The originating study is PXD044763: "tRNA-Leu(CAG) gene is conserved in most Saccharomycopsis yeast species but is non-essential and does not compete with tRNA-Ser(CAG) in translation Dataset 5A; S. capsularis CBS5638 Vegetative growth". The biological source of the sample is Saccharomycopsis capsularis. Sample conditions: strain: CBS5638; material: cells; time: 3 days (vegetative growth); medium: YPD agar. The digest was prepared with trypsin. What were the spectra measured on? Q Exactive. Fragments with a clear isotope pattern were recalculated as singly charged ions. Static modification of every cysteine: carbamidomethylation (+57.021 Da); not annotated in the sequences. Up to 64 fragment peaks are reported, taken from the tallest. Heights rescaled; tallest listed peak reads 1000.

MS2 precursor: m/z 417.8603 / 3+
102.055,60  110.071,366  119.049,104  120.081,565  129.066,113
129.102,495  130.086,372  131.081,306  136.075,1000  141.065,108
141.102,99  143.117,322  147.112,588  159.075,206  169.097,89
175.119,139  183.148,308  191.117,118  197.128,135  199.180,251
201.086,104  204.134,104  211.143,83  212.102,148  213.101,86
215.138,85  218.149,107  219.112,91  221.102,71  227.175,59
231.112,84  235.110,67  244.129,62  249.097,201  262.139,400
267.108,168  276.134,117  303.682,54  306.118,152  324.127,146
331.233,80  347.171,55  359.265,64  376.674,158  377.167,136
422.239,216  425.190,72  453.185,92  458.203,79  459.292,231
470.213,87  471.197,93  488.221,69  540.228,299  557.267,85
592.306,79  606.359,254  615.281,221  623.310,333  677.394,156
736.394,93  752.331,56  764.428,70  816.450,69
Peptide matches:
#1 EHGFQIYDDK (99%)
Mods: none; Elemental formula: C56H78N14O19; Theoretical neutral mass: 1250.5568 Da; Mass error: +1.8 ppm; Source protein: Proteasome core particle subunit alpha 5 (DASC09_014000, A0AAV5QGL2); Order taken from the database: E1-H2, Q5-I6
Peak assignments:
102.055,60 [a1]  110.071,366 [imm. H]  119.049,104 [none]  120.081,565 [imm. F]  129.066,113 [none]
129.102,495 [y1-18]  130.086,372 [y1-17]  131.081,306 [none]  136.075,1000 [imm. Y]  141.065,108 [none]
141.102,99 [none]  143.117,322 [none]  147.112,588 [y1]  159.075,206 [none]  169.097,89 [none]
175.119,139 [none]  183.148,308 [none]  191.117,118 [none]  197.128,135 [none]  199.180,251 [none]
201.086,104 [none]  204.134,104 [none]  211.143,83 [none]  212.102,148 [none]  213.101,86 [none]
215.138,85 [none]  218.149,107 [none]  219.112,91 [none]  221.102,71 [none]  227.175,59 [none]
231.112,84 [none]  235.110,67 [none]  244.129,62 [y2-18]  249.097,201 [b2-18]  262.139,400 [y2]
267.108,168 [b2]  276.134,117 [FQ internal]  303.682,54 [none]  306.118,152 [b3-18]  324.127,146 [b3]
331.233,80 [none]  347.171,55 [none]  359.265,64 [none]  376.674,158 [none]  377.167,136 [y3]
422.239,216 [none]  425.190,72 [none]  453.185,92 [b4-18]  458.203,79 [none]  459.292,231 [none]
470.213,87 [HGFQ internal]  471.197,93 [b4]  488.221,69 [none]  540.228,299 [y4]  557.267,85 [none]
592.306,79 [none]  606.359,254 [none]  615.281,221 [none]  623.310,333 [none]  677.394,156 [none]
736.394,93 [none]  752.331,56 [none]  764.428,70 [none]  816.450,69 [none]